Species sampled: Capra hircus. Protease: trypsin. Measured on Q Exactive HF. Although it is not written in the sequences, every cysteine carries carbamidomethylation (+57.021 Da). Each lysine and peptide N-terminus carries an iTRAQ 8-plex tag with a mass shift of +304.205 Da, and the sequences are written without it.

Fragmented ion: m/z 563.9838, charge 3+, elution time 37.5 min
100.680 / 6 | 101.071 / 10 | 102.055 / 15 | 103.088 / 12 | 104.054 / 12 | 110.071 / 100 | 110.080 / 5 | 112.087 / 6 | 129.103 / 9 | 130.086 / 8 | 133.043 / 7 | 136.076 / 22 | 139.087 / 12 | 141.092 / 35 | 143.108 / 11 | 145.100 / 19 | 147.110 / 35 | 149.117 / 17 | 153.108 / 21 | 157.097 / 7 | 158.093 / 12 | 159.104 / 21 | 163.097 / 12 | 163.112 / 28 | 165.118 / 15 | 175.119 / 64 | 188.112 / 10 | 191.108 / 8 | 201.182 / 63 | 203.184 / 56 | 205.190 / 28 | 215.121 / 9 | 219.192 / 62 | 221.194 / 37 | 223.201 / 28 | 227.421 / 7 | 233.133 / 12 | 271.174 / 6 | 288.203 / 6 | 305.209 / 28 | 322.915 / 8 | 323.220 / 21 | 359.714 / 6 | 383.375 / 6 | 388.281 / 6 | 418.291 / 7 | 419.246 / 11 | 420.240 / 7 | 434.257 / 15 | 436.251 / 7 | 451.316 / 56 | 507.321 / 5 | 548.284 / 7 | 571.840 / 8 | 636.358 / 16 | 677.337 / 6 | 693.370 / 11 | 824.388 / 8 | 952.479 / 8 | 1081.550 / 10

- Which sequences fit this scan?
  EKFEEMIR (0.99)

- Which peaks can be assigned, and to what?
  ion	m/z
imm E	102.06
imm M	104.05
imm R-17	112.09
y(1)-17	158.09
y(1)	175.12
y(2)-17	271.17
y(2)	288.20
y(3)	419.25
b(1)	434.26
b(3)^2	507.32
y(4)	548.28
b(4)^2	571.84
b(5)^2	636.36
y(5)	677.34
b(6)-17^2	693.37
y(6)	824.39

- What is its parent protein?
  T-complex protein 1 subunit epsilon (CCT5, A0A452F3U3), residues 283 to 290.

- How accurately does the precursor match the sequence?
  Calculation gives m/z 563.9866, hence an error of -5.0 ppm.